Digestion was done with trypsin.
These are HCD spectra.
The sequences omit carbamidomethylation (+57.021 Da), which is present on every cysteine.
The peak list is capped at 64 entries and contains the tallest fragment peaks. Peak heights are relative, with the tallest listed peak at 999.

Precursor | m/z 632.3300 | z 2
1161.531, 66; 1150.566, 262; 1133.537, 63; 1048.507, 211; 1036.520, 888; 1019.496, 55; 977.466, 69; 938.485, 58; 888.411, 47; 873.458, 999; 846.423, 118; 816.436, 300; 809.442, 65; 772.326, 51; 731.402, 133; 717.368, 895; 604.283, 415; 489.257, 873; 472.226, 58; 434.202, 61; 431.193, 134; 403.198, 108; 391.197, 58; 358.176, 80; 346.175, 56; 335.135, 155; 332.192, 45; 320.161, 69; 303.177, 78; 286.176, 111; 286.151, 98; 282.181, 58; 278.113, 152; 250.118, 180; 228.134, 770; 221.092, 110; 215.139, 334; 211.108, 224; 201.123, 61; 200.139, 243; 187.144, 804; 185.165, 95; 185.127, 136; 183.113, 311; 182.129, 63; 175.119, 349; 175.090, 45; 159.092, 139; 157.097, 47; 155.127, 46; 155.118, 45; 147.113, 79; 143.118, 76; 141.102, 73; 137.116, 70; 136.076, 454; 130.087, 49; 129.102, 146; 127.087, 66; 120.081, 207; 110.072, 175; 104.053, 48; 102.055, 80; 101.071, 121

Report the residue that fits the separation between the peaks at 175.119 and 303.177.
With a residue mass of 128.059, glutamine (Q) matches the gap of 128.058.

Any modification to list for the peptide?
No, there is none to report.

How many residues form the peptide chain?
Its length is 10 residues.

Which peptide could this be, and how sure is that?
INYGVLDWQR
Assignment confidence: very strong

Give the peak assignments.
175.119 [y1], 303.177 [y2], 489.257 [y3], 604.283 [y4], 717.368 [y5], 816.436 [y6], 873.458 [y7], 1036.520 [y8], 1150.566 [y9], 228.134 [b2], 391.197 [b3], 286.151 [y2-NH3], 472.226 [y3-NH3], 1019.496 [y8-NH3], 1133.537 [y9-NH3], 211.108 [b2-NH3], 431.193 [b4-NH3], 200.139 [a2], 129.102 [int(GV-CO)], 157.097 [int(GV)], 221.092 [int(YG)], 250.118 [int(NY-CO)], 278.113 [int(NY)], 320.161 [int(YGV)], 335.135 [int(NYG)], 434.202 [int(NYGV)], 101.071 [immonium Q], 136.076 [immonium Y], 159.092 [immonium W]

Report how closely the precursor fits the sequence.
Theory gives m/z 632.3277; the error is then +3.7 ppm.